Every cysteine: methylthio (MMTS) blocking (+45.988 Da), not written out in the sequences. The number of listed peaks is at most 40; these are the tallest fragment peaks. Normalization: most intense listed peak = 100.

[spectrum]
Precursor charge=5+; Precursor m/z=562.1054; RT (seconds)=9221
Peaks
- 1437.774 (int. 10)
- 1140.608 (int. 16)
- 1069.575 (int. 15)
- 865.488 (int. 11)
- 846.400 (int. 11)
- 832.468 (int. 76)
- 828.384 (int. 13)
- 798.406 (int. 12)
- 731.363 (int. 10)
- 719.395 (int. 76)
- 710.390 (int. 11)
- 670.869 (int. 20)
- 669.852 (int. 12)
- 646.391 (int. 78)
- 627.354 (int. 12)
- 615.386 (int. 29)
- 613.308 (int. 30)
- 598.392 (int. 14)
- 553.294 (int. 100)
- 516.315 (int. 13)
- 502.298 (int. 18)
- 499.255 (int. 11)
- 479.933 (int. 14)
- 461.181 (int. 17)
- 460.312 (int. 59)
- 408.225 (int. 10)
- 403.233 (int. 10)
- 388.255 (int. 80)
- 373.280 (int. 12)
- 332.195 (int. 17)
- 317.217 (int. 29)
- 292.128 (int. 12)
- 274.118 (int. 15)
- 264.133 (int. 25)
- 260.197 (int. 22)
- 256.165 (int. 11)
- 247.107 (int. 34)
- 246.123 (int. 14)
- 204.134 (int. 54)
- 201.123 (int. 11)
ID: LDKDLFQHIDIQELEKENPLALGK
Conf.: probable, 90%
Mods: none; Formula: C126H204N32O40; Calculated monoisotopic mass: 2805.4913 Da; Error: -0.2 ppm; Intensity explained: 26%; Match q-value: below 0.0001; Observed mass: 2805.491 Da; Residues whose order the peaks leave open: L1-H8, I9-D10, L14-N18, P19-L20, G23-K24
Peak annotations: a2 201.12; y2 204.13; y3 317.22; y4 388.26; b8^2 499.26; y6 598.39; b10^2 613.31; b11^2 669.85; y12^2 670.87; b13^2 798.41

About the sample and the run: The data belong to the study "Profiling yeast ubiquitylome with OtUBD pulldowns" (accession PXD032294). The sample comes from Saccharomyces cerevisiae. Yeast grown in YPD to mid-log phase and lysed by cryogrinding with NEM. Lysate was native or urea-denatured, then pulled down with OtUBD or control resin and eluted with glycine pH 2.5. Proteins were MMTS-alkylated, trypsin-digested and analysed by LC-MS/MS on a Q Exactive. The sample: material: whole cell lysate, affinity pulldown eluate; medium: YPD; time: mid-exponential phase. Digestion was done with trypsin. Which instrument? Q Exactive.